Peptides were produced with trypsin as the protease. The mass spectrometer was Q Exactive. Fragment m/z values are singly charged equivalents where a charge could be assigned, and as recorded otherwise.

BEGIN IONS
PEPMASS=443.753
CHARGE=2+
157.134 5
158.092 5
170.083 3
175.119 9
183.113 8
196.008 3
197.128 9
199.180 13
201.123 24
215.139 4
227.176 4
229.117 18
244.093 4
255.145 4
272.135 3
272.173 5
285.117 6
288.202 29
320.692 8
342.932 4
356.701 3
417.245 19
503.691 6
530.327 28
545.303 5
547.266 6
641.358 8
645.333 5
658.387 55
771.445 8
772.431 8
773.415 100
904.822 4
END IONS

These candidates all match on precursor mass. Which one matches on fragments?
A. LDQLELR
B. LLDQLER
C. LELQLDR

A.

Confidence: confident
Identified fragments: 773.415 is y6, 658.387 is y5, 288.202 is y2, 530.327 is y4, 201.123 is a2, 417.245 is y3, 229.117 is b2, 175.119 is y1, 641.358 is y5-NH3, 320.692 is y5-H2O^2, 158.092 is y1-NH3, 244.093 is internal DQ